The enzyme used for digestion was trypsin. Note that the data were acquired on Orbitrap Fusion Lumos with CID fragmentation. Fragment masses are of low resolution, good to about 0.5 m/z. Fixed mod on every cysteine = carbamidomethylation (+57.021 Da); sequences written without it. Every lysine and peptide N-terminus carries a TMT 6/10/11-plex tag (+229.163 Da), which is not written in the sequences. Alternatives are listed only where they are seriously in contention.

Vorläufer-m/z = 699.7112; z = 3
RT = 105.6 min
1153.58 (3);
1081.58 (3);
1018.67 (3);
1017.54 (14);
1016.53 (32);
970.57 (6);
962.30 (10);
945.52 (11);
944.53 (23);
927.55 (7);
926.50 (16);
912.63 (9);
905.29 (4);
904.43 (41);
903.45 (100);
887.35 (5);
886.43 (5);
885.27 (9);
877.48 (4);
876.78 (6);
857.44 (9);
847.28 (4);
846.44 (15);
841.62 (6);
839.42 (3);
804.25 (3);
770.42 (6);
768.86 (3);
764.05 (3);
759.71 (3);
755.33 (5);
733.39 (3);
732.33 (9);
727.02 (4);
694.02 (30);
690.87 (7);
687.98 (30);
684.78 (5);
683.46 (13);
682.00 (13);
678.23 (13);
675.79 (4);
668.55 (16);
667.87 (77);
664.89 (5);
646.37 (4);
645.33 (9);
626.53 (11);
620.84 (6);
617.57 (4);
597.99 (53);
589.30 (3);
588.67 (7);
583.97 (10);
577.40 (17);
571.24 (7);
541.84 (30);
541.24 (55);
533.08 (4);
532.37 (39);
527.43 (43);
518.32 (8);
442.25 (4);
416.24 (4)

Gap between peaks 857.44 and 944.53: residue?
A difference of 87.09 is observed; it matches serine (S), residue mass 87.03.

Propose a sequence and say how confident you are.
  VLEQASSHIGNSTQAAVR 0.99

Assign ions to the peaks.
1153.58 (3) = y11;
1081.58 (3) = b8;
1018.67 (3) = none;
1017.54 (14) = y10 isotope;
1016.53 (32) = y10;
970.57 (6) = none;
962.30 (10) = b17++;
945.52 (11) = b7 isotope;
944.53 (23) = b7;
927.55 (7) = none;
926.50 (16) = b7-H2O;
912.63 (9) = b16++;
905.29 (4) = none;
904.43 (41) = y9 isotope;
903.45 (100) = y9;
887.35 (5) = none;
886.43 (5) = none;
885.27 (9) = y17++;
877.48 (4) = none;
876.78 (6) = none;
857.44 (9) = b6;
847.28 (4) = y8 isotope;
846.44 (15) = y8;
841.62 (6) = b14++;
839.42 (3) = b6-H2O;
804.25 (3) = none;
770.42 (6) = b5;
768.86 (3) = none;
764.05 (3) = y15++;
759.71 (3) = none;
755.33 (5) = none;
733.39 (3) = y7 isotope;
732.33 (9) = y7;
727.02 (4) = b12++;
694.02 (30) = prec-H2O+++;
690.87 (7) = none;
687.98 (30) = none;
684.78 (5) = none;
683.46 (13) = b11++;
682.00 (13) = none;
678.23 (13) = none;
675.79 (4) = none;
668.55 (16) = none;
667.87 (77) = none;
664.89 (5) = none;
646.37 (4) = y6 isotope;
645.33 (9) = y6;
626.53 (11) = b10++;
620.84 (6) = y12++;
617.57 (4) = none;
597.99 (53) = b9++;
589.30 (3) = none;
588.67 (7) = none;
583.97 (10) = none;
577.40 (17) = y11++;
571.24 (7) = none;
541.84 (30) = none;
541.24 (55) = b8++;
533.08 (4) = none;
532.37 (39) = none;
527.43 (43) = none;
518.32 (8) = none;
442.25 (4) = b2;
416.24 (4) = y4

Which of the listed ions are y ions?
y4, y6, y7, y8, y9, y10, y11, y12, y15 and y17.

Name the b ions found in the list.
b2, b5, b6, b7, b8, b9, b10, b11, b12, b14, b16 and b17.

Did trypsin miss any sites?
None present.

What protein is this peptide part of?
Atlastin-3 (Atl3, Q0ZHH6), residues 510 to 527; it is shared, with other genes numbering 1.